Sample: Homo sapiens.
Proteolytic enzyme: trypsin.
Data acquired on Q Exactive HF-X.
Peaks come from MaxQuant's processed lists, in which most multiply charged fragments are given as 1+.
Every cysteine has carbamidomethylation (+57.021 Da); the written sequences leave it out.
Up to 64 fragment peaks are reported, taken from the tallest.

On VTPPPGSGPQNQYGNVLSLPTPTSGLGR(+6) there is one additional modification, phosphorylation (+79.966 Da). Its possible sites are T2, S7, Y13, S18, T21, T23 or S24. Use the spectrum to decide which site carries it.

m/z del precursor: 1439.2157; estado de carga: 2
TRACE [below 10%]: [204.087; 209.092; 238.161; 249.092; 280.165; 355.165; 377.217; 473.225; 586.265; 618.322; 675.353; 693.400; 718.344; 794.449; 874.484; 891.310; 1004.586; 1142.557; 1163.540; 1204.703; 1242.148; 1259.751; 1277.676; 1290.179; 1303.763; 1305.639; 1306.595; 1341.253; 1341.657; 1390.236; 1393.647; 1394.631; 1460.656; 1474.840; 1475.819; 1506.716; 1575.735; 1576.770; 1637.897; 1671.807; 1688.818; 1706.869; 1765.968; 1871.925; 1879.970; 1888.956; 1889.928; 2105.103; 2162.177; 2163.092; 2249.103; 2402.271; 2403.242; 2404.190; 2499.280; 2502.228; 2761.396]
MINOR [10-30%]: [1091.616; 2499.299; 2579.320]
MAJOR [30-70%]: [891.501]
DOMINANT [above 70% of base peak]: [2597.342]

Ion evidence (y24 at 2403.242 and y26 at 2597.342) fits T2, not S7. Ion(s) y16 at 1637.897, y24 at 2403.242 and y26 at 2597.342: match for T2, no match for Y13. y11 at 1091.616, y12 at 1204.703 and y26 at 2597.342 can be matched with the modification on T2, but not with it on S18. The modification is located at T2, i.e. VT(ph)PPPGSGPQNQYGNVLSLPTPTSGLGR(+6).

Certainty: high, 85%
Other possibilities: VTPPPGS(ph)GPQNQYGNVLSLPTPTSGLGR(+6) (very low, 15%)
Explained peaks, taking the likeliest candidate: 238.161 = y2 | 280.165 = b3-H3PO4 | 377.217 = b4-H3PO4 | 618.322 = b7-H3PO4 | 675.353 = b8-H3PO4 | 693.400 = y7 | 794.449 = y8 | 874.484 = y9-NH3 | 891.501 = y9 | 1004.586 = y10 | 1091.616 = y11 | 1142.557 = b12-H3PO4 | 1204.703 = y12 | 1242.148 = y25-NH3²⁺ | 1290.179 = y26-H2O²⁺ | 1303.763 = y13 | 1390.236 = parent-H3PO4²⁺ | 1474.840 = y15 | 1637.897 = y16 | 1765.968 = y17 | 1888.956 = b19-H3PO4 | 2105.103 = y20 | 2403.242 = y24 | 2579.320 = y26-H2O | 2597.342 = y26